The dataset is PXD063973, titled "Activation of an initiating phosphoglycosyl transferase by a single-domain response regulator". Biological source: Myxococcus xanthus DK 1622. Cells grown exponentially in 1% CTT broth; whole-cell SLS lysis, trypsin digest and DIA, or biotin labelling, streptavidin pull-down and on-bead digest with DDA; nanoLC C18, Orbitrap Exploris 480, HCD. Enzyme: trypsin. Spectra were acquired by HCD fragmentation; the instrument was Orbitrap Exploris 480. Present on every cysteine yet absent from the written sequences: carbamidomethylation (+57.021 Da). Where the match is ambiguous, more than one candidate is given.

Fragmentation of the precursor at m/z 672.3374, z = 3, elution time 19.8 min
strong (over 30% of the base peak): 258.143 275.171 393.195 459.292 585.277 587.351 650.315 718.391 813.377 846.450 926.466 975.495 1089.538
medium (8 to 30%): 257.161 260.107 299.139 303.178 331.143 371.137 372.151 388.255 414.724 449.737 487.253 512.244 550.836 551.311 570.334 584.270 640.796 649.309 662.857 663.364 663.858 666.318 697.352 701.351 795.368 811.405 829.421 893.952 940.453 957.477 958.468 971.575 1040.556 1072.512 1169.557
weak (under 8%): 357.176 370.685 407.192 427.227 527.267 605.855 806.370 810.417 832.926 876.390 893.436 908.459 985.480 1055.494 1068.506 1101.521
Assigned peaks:
ion	m/z
y6	718.391
y7	846.450
b6	813.377
y5	587.351
y8	975.495
y4	459.292
y9	1089.538
b9++	585.277
y2	275.171
y2-NH3	258.143
b5	650.315
b7	926.466
y7-NH3	829.421
y3	388.255
y2-H2O	257.161
KEYY internal	584.270
y9-NH3	1072.512
b4	487.253
b6-H2O	795.368
NEQ internal	372.151
b8-NH3++	512.244
QM internal	260.107
y8-NH3	958.468
y15++	957.477
b9	1169.557
b10-NH3++	640.796
b10++	649.309
MQA internal	331.143
LNE internal	357.176
b6++	407.192
b7-H2O	908.459
Rank 1: TQKEYYLNEQMQAIQK
P(correct): 99%
Mods: none; Theoretical neutral mass: 2013.9830 Da; Observed mass: 2013.990 Da; Order not fixed by the main ion series: Q2-E4, Q15-K16